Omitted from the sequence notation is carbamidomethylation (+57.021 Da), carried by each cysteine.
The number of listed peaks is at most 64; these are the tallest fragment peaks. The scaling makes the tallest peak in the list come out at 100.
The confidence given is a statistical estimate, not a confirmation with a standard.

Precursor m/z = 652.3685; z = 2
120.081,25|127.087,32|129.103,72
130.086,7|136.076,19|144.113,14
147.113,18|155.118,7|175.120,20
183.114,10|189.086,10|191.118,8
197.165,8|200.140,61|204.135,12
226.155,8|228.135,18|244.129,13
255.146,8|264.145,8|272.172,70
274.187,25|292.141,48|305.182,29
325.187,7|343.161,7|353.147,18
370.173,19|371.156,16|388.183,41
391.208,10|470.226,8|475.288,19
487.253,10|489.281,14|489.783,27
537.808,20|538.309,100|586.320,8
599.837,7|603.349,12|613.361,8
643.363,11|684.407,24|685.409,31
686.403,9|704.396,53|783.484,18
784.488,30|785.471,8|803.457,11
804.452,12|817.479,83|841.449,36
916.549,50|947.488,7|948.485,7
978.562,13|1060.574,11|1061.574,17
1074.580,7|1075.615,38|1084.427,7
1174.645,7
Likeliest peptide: DTK[Carbamyl]VITQGITGK
Match probability: 0.90
Modified residues: carbamylation on K3; Formula: C55H98N16O20; Error: +6.2 ppm; Matched intensity: 34%; Backbone bonds with an ion: 8 of 11; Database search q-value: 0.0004; Order taken from the database: D1-K3, G8-I9
Identified fragments:
y(1)-H2O+ 129.103
y(1)-NH3+ 130.086
y(1)+ 147.113
a(2)+ 189.086
y(2)+ 204.135
y(3)+ 305.182
b(3)-H2O+ 370.173
b(3)-NH3+ 371.156
b(3)+ 388.183
b(4)-NH3+ 470.226
y(5)+ 475.288
b(4)+ 487.253
y(6)-NH3+ 586.320
y(6)+ 603.349
precursor-H2O++ 643.363
y(7)+ 704.396
y(8)+ 817.479
y(9)+ 916.549

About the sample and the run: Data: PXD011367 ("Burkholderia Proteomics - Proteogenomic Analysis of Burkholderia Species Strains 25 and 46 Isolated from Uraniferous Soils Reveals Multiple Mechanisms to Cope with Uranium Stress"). Species sampled: Burkholderia sp. H5.7(2011). Conditions of this sample: strain: SRS-46; genome: SAMN08567954; material: cells; treatment: untreated (no uranium); dose: 0 µM uranium; time: 1 day; medium: 4 M medium with 0.04% yeast extract. The enzyme used for digestion was trypsin. The mass spectrometer was Q Exactive.